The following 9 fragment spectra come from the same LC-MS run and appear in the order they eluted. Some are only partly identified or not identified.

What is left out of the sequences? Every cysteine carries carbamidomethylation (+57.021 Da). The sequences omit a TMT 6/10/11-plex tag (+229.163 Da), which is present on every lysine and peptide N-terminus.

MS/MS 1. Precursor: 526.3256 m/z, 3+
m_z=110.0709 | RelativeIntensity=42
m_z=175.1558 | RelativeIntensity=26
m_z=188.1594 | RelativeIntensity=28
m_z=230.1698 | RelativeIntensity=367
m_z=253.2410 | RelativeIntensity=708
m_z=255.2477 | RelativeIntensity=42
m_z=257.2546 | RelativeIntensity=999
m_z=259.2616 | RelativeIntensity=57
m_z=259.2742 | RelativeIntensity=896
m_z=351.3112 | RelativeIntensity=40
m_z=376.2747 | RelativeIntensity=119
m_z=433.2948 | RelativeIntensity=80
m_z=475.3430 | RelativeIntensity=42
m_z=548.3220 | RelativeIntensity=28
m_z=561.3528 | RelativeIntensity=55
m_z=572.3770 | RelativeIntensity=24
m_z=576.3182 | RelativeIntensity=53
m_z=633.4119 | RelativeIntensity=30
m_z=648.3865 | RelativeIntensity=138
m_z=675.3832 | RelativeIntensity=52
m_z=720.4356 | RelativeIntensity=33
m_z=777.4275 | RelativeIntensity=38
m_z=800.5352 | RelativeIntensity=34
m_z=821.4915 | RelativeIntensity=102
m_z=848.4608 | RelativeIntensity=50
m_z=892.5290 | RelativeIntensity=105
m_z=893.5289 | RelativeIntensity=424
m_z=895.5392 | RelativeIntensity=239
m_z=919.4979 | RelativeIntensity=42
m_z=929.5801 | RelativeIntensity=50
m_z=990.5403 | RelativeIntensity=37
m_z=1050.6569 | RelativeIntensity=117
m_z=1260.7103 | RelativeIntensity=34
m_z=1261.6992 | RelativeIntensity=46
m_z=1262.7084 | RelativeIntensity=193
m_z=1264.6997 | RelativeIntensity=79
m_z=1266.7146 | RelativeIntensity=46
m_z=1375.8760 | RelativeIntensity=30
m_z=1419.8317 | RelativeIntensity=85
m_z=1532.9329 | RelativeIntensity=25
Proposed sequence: KAAAESQGK (good)
Mods: only the fixed ones
Formula: C60[13C]12H124N15[15N]3O20
Theoretical neutral mass: 1575.9553 Da
Error: -0.2 ppm
Share of listed intensity explained: 18%
Stretches of unproven order: none
Interpreted peaks:
intact tag	230.1698
y4	648.3865
y1	376.2747
y2	433.2948
y3	561.3528
y6	848.4608
b5	929.5801
y7	919.4979
y5	777.4275
y8	990.5403
b4	800.5352

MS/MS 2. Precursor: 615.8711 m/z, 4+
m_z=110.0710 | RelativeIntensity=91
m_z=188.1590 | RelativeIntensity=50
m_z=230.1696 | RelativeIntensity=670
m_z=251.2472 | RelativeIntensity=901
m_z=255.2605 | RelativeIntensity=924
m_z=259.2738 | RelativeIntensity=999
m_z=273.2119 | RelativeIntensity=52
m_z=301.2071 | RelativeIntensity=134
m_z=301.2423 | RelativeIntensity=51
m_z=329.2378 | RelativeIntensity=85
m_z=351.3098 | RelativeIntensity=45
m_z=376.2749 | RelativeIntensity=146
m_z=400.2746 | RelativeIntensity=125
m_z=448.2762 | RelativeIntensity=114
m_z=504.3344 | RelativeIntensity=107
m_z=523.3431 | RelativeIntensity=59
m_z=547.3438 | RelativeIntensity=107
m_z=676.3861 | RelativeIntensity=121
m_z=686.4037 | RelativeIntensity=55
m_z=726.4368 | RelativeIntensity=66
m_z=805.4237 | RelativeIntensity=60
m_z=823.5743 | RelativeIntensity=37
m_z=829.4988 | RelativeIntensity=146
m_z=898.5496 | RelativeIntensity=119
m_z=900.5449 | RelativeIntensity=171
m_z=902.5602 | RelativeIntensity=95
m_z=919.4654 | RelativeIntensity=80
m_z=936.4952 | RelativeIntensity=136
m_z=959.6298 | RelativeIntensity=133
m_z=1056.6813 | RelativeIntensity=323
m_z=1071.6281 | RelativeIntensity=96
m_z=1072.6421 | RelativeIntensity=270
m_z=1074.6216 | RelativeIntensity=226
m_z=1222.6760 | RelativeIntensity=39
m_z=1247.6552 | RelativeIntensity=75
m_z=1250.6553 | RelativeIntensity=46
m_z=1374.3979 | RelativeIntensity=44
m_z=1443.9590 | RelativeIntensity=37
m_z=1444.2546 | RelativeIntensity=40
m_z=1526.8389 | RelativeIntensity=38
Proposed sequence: AFVEENKQPPKEK (firm)
Mods: only the fixed ones
Formula: C101[13C]16H190N22[15N]4O30
Theoretical neutral mass: 2459.4559 Da
Error: -0.3 ppm
Share of listed intensity explained: 29%
Stretches of unproven order: K7-Q8, P10-E12
Interpreted peaks:
intact tag	230.1696
y5	1056.6813
y1	376.2749
b1	301.2071
y4	959.6298
b4	676.3861
b2	448.2762
b3	547.3438
y12-H2O²⁺	1071.6281
b6	919.4654
b5	805.4237
a1	273.2119

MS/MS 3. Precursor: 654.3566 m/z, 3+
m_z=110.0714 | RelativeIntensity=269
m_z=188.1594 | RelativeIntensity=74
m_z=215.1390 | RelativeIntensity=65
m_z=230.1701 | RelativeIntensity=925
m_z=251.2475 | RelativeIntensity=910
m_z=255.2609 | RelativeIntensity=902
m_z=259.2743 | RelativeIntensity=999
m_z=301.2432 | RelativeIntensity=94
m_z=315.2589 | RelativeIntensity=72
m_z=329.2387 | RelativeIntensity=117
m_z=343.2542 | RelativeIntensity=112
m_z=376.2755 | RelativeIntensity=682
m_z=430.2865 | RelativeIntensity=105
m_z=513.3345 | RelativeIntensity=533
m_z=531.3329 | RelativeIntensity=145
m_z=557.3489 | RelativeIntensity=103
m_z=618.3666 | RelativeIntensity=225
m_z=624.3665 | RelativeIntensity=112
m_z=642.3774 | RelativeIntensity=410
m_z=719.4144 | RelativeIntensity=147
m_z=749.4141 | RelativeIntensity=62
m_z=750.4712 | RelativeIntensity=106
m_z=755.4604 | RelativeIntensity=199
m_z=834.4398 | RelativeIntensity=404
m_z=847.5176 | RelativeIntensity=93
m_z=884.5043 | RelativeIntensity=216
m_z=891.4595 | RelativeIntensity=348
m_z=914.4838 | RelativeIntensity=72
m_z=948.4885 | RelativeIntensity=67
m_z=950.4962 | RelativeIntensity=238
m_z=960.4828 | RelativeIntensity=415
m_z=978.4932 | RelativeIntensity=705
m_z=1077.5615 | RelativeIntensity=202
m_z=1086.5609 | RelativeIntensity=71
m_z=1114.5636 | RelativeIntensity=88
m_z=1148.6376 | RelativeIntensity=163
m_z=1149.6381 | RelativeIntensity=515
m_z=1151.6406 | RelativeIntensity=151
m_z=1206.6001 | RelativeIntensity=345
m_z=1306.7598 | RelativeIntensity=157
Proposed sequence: LSTSTDGSVEIEHK (firm)
Mods: only the fixed ones
Formula: C78[13C]8H143N19[15N]2O30
Theoretical neutral mass: 1960.0519 Da
Error: -2.0 ppm
Share of listed intensity explained: 59%
Stretches of unproven order: none
Interpreted peaks:
intact tag	230.1701
b8	978.4932
y1	376.2755
y2	513.3345
b8-H2O	960.4828
y3	642.3774
b6	834.4398
b7	891.4595
b10	1206.6001
H immonium	110.0714
a8	950.4962
b4	618.3666
y5	884.5043
b9	1077.5615
y4	755.4604
b5	719.4144
b3	531.3329
y3-H2O	624.3665
b1	343.2542
b2	430.2865
a1	315.2589

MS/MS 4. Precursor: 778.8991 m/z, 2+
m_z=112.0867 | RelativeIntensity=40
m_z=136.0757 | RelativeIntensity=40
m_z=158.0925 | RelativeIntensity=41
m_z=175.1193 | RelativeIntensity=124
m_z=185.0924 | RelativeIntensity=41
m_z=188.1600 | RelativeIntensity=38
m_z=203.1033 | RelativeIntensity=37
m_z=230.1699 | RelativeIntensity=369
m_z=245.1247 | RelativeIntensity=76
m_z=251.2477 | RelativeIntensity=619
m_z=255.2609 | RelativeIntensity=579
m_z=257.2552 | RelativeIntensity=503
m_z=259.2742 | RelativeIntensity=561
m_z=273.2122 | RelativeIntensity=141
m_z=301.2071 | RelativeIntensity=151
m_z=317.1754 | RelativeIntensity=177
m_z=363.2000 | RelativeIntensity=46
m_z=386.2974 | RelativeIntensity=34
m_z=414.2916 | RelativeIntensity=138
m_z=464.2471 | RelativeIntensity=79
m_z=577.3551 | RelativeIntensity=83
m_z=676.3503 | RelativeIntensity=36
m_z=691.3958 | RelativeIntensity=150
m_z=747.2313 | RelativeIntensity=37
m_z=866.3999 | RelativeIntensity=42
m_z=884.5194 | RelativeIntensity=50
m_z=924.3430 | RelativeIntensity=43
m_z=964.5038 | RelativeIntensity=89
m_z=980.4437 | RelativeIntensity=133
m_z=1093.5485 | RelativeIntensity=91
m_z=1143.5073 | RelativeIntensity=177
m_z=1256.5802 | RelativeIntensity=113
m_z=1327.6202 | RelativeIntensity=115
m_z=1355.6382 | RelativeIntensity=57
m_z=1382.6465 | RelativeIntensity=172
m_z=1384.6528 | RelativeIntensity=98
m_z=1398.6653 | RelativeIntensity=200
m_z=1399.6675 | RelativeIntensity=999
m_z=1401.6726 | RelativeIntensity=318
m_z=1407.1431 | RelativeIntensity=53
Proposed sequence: AIYNSWETTSR (firm)
Mods: only the fixed ones
Formula: C66[13C]4H106N17[15N]O22
Theoretical neutral mass: 1555.7834 Da
Error: +0.2 ppm
Share of listed intensity explained: 31%
Stretches of unproven order: S5-W6, T9-S10
Interpreted peaks:
intact tag	230.1699
y9	1143.5073
b1	301.2071
b4	691.3958
a1	273.2122
b2	414.2916
y8	980.4437
y1	175.1193
y10	1256.5802
b7	1093.5485
b6	964.5038
b3	577.3551
y4	464.2471
y2-NH3	245.1247
y3	363.2000
y7	866.3999
y1-NH3	158.0925
Y immonium	136.0757
R-NH3 immonium	112.0867
a2	386.2974

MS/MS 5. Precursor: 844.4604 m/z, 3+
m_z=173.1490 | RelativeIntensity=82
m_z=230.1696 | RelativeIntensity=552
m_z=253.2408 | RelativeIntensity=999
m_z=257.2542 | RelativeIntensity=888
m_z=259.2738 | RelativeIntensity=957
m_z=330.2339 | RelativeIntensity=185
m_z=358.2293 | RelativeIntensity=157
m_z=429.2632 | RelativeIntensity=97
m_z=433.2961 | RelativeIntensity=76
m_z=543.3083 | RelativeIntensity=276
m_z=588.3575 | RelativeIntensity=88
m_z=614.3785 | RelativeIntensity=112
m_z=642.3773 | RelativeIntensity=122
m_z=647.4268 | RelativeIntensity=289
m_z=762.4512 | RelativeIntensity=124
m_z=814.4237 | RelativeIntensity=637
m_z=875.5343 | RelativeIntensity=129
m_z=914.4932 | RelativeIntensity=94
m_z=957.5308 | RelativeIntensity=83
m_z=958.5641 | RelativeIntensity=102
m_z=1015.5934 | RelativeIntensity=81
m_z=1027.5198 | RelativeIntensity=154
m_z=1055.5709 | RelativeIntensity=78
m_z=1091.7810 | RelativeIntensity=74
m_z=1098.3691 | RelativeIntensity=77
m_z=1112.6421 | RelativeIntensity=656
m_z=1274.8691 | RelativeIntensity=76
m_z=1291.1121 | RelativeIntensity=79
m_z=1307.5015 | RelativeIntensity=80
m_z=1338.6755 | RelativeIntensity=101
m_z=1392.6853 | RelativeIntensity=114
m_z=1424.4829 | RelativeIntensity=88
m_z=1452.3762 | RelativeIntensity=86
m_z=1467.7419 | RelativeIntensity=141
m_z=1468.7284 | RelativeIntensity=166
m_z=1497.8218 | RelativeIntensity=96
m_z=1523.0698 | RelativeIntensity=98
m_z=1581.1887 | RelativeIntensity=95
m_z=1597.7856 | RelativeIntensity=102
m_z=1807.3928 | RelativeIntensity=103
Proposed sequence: QANVGDVNTARPGM[+15.9949]LDLTGK (good)
Mods: oxidation on M14
Formula: C101[13C]8H185N29[15N]2O35S
Theoretical neutral mass: 2530.3579 Da
Error: +0.6 ppm
Share of listed intensity explained: 44%
Stretches of unproven order: G5-D6, V7-N8, T9-M14, L17-T18, G19-K20
Interpreted peaks:
y9-CH4SO	1112.6421
b6	814.4237
intact tag	230.1696
y4	647.4268
b3	543.3083
a1	330.2339
b1	358.2293
b8	1027.5198
y6	875.5343
y5	762.4512
b4	642.3773
a4	614.3785
b11-NH3	1338.6755
b2	429.2632
y8-CH4SO	1015.5934
y2	433.2961

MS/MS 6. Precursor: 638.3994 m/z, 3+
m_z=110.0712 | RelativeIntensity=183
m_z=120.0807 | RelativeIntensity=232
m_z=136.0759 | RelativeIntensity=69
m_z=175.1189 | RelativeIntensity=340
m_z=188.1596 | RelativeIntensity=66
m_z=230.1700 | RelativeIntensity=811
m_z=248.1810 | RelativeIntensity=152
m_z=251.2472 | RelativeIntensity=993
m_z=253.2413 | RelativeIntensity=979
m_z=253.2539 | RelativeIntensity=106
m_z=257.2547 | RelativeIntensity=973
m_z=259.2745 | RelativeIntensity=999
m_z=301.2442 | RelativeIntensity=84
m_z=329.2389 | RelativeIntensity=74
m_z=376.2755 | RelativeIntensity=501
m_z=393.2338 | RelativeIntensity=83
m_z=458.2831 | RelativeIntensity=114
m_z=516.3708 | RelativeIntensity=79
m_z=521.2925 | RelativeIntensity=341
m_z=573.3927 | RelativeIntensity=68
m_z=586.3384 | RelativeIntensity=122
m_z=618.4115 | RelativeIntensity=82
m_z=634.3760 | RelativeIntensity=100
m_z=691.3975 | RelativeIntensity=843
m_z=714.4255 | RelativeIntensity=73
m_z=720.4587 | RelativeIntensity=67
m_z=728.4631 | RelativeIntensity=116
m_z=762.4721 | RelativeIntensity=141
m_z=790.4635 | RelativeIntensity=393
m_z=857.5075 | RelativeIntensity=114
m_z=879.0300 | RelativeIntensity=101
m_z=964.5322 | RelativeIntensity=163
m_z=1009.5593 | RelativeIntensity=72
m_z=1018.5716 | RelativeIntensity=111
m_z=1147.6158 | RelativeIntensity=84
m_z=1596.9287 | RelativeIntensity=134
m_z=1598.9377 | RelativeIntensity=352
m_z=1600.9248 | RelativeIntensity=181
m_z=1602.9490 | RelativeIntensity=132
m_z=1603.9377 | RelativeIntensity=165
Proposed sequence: VEQIKEEIIVVR (good)
Mods: only the fixed ones
Formula: C81[13C]8H155N19[15N]2O24
Theoretical neutral mass: 1912.1763 Da
Error: +0.0 ppm
Share of listed intensity explained: 17%
Stretches of unproven order: I4-K5, E7-I8, I9-V11
Interpreted peaks:
intact tag	230.1700
y1	175.1189
b3	586.3384
y6	728.4631
y7	857.5075
b2	458.2831
a1	301.2442
b1	329.2389
b8²⁺	714.4255

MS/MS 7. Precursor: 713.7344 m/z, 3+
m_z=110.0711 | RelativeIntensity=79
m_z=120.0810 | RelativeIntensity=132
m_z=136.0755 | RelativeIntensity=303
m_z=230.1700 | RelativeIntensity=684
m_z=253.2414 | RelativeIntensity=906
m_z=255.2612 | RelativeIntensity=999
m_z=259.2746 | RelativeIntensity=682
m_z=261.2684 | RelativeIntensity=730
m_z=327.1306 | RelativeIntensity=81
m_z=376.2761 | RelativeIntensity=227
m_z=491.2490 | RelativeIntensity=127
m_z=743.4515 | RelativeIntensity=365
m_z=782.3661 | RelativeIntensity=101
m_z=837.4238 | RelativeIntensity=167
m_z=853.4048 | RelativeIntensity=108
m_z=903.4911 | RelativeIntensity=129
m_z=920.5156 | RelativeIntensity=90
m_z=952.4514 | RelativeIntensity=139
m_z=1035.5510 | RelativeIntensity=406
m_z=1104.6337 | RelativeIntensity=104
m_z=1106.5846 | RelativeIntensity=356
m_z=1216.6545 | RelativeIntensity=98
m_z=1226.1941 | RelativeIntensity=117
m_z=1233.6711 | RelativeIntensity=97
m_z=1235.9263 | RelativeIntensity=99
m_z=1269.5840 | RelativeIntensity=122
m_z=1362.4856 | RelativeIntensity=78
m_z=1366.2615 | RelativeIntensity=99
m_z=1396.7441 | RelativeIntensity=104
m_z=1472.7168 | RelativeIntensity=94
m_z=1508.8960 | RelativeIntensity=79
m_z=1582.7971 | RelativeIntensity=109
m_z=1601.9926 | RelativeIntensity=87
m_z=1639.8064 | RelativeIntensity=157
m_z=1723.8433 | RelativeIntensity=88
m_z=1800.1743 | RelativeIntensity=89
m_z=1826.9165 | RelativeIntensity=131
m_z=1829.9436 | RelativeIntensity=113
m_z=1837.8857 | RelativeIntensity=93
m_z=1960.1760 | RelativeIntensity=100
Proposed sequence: LGLTEYEAIQEMRK (good)
Mods: only the fixed ones
Formula: C89[13C]8H161N21[15N]2O28S
Theoretical neutral mass: 2138.1811 Da
Error: +0.1 ppm
Share of listed intensity explained: 33%
Stretches of unproven order: L1-E5, Q10-R13
Interpreted peaks:
intact tag	230.1700
b7	1035.5510
b5	743.4515
b8	1106.5846
Y immonium	136.0755
y1	376.2761
y5-NH3	903.4911
y9	1396.7441
y7	1104.6337
y8-NH3	1216.6545
y8	1233.6711
y5	920.5156

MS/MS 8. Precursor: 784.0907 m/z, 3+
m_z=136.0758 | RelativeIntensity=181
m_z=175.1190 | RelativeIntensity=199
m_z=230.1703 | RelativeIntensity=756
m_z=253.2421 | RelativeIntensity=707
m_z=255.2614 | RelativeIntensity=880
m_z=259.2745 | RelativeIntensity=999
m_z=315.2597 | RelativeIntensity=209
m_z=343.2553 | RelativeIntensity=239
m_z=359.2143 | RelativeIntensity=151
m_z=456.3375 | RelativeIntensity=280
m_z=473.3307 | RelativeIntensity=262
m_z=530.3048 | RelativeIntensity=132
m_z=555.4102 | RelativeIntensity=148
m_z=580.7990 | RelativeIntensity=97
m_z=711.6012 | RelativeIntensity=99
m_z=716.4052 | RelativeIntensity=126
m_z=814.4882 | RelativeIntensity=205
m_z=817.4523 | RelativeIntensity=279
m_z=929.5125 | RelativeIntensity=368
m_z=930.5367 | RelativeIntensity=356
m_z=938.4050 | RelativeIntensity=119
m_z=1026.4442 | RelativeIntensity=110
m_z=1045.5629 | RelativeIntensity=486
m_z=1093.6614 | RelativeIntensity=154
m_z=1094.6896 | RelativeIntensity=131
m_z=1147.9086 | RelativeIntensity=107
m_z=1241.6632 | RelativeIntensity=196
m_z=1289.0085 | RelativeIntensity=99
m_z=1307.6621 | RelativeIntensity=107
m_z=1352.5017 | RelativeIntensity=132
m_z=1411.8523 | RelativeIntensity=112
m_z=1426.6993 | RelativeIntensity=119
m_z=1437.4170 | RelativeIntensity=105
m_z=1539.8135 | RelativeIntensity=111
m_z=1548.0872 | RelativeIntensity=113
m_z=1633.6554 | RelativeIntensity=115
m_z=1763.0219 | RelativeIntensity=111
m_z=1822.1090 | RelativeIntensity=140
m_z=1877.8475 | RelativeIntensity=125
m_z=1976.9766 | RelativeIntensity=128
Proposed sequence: LLVGSDDYGRDLTSVQNLR (firm)
Mods: only the fixed ones
Formula: C98[13C]4H169N28[15N]O34
Theoretical neutral mass: 2349.2491 Da
Error: +0.5 ppm
Share of listed intensity explained: 44%
Stretches of unproven order: G4-D6, Y8-R10, S14-V15, Q16-L18
Interpreted peaks:
intact tag	230.1703
y9	1045.5629
b7	929.5125
y8	930.5367
b2	456.3375
y7	817.4523
b1	343.2553
a1	315.2597
b6	814.4882
y1	175.1190
y11-NH3	1241.6632
Y immonium	136.0758
b3	555.4102
y4	530.3048
y6	716.4052

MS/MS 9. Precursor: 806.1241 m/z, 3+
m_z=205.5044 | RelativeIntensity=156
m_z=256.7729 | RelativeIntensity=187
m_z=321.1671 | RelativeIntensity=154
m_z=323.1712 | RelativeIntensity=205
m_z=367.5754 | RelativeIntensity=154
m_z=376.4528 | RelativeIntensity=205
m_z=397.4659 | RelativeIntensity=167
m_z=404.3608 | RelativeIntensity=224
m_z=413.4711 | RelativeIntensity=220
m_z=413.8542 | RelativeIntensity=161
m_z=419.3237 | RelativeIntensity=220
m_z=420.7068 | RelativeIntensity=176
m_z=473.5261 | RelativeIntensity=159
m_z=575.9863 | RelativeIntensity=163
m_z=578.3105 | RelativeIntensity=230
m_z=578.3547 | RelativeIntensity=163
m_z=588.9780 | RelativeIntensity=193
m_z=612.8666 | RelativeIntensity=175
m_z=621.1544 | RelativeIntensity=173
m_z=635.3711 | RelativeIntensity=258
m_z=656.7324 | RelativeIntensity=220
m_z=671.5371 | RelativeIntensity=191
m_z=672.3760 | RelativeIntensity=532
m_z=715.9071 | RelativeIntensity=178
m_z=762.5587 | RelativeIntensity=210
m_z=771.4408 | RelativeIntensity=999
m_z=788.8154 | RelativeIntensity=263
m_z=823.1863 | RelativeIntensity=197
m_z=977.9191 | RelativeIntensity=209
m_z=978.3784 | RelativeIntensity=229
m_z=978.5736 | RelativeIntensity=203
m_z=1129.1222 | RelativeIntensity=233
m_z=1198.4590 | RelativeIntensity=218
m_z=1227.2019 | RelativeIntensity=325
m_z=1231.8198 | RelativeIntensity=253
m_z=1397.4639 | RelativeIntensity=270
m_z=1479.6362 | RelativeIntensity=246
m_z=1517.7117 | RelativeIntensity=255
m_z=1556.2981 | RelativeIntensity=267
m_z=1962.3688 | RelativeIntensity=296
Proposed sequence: ELAEVPPQIYADLLGMAK (tentative)
Interpreted peaks:
b5	771.4408
b4	672.3760
y4	635.3711
int. PPQ	323.1712
y3	578.3547

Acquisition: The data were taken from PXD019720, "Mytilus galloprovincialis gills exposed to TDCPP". Sample source (organism): Mytilus galloprovincialis. Sample conditions: run type: fraction series; material: gills; mixed conditions: control, solvent control (acetone) and TDCPP 10 µg/L at 7 and 28 days; extract: high pH reversed-phase peptide fraction; fraction: fraction 5. Proteins were proteolysed with trypsin. The measurements were made on LTQ Orbitrap Elite.